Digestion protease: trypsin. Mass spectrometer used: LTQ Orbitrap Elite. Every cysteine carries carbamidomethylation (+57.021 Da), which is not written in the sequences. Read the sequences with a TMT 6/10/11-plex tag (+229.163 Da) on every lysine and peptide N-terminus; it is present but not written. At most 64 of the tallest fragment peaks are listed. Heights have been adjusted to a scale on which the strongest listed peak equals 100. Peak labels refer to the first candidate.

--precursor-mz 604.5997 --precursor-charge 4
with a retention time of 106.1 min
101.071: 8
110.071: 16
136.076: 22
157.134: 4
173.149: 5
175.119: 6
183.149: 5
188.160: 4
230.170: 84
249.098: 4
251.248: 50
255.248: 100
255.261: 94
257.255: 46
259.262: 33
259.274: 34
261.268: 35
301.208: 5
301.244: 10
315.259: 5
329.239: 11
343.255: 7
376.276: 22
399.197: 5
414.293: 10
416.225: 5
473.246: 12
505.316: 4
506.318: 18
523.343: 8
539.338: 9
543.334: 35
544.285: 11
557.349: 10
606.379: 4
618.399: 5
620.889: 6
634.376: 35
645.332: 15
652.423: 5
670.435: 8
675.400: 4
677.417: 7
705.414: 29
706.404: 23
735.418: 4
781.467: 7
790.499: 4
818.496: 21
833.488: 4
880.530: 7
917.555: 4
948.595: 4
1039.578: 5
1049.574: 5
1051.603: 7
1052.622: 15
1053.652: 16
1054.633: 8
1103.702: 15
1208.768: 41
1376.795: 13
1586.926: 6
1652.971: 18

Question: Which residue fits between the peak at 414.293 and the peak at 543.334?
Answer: They sit 129.041 apart, and that matches glutamate (E) (residue mass 129.043).

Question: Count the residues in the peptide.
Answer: The peptide has 19 residues.

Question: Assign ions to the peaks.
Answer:
230.170 intact tag
543.334 b3
706.404 b4
136.076 immonium Y
645.332 y7
1376.795 b8
473.246 y5
544.285 y6
414.293 b2
101.071 immonium Q
175.119 y1
1586.926 b10
1039.578 y11
301.208 b1
1049.574 y18-NH3(2+)
416.225 y4
399.197 y4-NH3

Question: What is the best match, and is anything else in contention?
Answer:
1. AIEYQGQKPLAITAGPGSR, probability 99%

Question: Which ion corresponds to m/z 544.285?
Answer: The ion y6 gives the peak at m/z 544.285; it corresponds to the last 6 residues (AGPGSR), charge 1+.

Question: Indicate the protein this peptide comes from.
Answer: Uncharacterized protein (MGAL_10B021717, A0A8B6FP69), residues 53 to 71.

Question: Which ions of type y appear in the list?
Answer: y1, y4, y5, y6, y7 and y11.